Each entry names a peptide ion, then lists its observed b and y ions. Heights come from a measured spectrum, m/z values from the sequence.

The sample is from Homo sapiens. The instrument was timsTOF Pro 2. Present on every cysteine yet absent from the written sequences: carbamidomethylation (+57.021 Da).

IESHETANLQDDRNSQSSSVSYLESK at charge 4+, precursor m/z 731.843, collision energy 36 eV
(234.145 | 35) y2;
(363.187 | 44) y3;
(413.221 | 36) y7^2;
(441.701 | 100) b8^2;
(467.225 | 47) b4;
(476.271 | 35) y4;
(498.243 | 33) b9^2;
(562.273 | 51) b10^2;
(596.267 | 43) b5;
(619.786 | 41) b11^2;
(639.335 | 36) y5;
(697.315 | 37) b6;
(708.336 | 17) y13^2;
(726.367 | 73) y6;
(768.352 | 25) b7;
(786.387 | 13) y14^2;
(825.435 | 30) y7;
(843.900 | 34) y15^2;
(855.888 | 38) b15^2;
(882.395 | 23) b8;
(901.414 | 48) y16^2;
(912.467 | 38) y8;
(919.917 | 29) b16^2;
(963.433 | 25) b17^2;
(965.443 | 53) y17^2;
(995.479 | 46) b9;
(999.499 | 22) y9;
(1006.949 | 46) b18^2;
(1021.985 | 29) y18^2;
(1050.465 | 35) b19^2;
(1086.531 | 25) y10;
(1099.999 | 21) b20^2

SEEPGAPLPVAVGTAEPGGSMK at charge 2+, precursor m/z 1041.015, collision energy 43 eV
(422.207 | 61) y4;
(443.177 | 43) b4;
(571.236 | 100) b6;
(576.281 | 70) y6;
(705.324 | 70) y7;
(781.373 | 58) b8;
(877.408 | 87) y9;
(934.430 | 59) y10;
(977.494 | 36) b10;
(1033.498 | 43) y11;
(1048.531 | 40) b11;
(1104.535 | 14) y12;
(1147.599 | 24) b12;
(1505.748 | 30) b16

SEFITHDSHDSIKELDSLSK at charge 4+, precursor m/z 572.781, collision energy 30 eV
(217.082 | 35) b2;
(234.145 | 37) y2;
(347.229 | 43) y3;
(364.150 | 46) b3;
(396.211 | 25) y7^2;
(434.261 | 81) y4;
(460.258 | 83) y8^2;
(477.234 | 51) b4;
(549.288 | 69) y5;
(560.316 | 37) y10^2;
(585.247 | 43) b10^2;
(617.830 | 42) y11^2;
(662.372 | 60) y6;
(686.359 | 63) y12^2;
(787.389 | 66) y14^2;
(791.415 | 100) y7;
(813.873 | 52) b14^2;
(830.368 | 55) b7;
(855.918 | 39) y15^2;
(906.442 | 36) y16^2;
(919.509 | 57) y8;
(962.984 | 60) y17^2;
(1119.626 | 21) y10

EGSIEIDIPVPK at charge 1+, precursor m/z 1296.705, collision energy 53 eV
(244.166 | 53) y2;
(343.234 | 62) y3;
(440.287 | 75) y4;
(553.371 | 53) y5;
(668.398 | 27) y6;
(744.341 | 100) b7;
(1053.546 | 5) b10;
(1110.641 | 26) y10;
(1150.599 | 42) b11

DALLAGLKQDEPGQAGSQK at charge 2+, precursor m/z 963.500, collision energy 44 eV
(300.155 | 46) b3;
(413.239 | 100) b4;
(675.342 | 22) y7;
(772.395 | 48) y8;
(901.437 | 64) y9;
(1025.563 | 7) b10;
(1154.605 | 50) b11;
(1442.723 | 49) y14